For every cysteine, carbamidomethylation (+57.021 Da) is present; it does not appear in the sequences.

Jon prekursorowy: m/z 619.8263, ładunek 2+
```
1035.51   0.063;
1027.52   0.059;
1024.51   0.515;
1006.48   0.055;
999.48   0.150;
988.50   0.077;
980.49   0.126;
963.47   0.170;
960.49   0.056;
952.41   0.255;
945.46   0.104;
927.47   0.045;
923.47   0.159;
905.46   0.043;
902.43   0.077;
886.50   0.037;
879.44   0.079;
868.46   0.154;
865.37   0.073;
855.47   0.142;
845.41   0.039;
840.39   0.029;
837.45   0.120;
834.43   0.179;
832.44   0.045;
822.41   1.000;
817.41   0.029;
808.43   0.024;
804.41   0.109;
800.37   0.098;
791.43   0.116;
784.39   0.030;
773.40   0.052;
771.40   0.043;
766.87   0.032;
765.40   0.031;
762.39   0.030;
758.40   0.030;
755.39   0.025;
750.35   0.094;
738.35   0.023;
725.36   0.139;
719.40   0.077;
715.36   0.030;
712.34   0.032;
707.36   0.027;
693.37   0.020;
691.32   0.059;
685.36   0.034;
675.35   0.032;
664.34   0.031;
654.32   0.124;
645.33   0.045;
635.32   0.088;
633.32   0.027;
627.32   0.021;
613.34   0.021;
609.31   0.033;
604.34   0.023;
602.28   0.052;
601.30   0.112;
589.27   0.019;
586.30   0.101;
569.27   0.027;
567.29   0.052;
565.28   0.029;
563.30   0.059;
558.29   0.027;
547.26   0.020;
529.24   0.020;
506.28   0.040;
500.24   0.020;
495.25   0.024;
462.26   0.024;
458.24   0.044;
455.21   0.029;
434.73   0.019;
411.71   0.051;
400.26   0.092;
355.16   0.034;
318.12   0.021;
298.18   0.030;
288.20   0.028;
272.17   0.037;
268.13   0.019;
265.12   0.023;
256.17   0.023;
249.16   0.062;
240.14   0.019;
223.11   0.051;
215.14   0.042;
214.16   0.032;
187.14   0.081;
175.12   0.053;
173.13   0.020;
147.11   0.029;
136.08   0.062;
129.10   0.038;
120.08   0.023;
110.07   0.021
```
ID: TLTTPASGFSTR
Chance of being right: 0.99
Other contenders: none
Precursor mass error: +6.3 ppm; Share of listed intensity explained: 36%; Bonds covered: 7 of 11; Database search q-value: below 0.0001; Protein match: HEAT repeat-containing protein 1 (BN1205_095120, B6KAG9); Residues: 3449-3460; Protein's organism: Toxoplasma gondii; Precursor neutral mass: 1237.638 Da
Assignments: 120.08 -> imm. F, 175.12 -> y1, 187.14 -> a2, 215.14 -> b2, 298.18 -> b3-H2O, 411.71 -> y8++, 547.26 -> PASGFS internal, 567.29 -> y5, 654.32 -> y6, 725.36 -> y7, 804.41 -> y8-H2O, 822.41 -> y8, 905.46 -> y9-H2O, 923.47 -> y9, 945.46 -> b10-H2O, 1024.51 -> y10

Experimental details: The study's record names Homo sapiens and Toxoplasma gondii RH. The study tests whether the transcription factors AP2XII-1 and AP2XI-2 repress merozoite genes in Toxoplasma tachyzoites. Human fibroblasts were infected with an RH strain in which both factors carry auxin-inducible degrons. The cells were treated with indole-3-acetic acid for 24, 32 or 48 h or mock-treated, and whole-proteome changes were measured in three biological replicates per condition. Sample details: strain: RH AP2XII-1 mAID / AP2XI-2 mAID; material: infected human foreskin fibroblast cells; genotype: AP2XII-1 and AP2XI-2 conditional double knockdown (auxin-inducible degron); treatment: indole-3-acetic acid (AP2 depletion); time: 48 h; medium: DMEM with 10% fetal bovine serum. Cleaved with trypsin. Instrument: Q Exactive HF.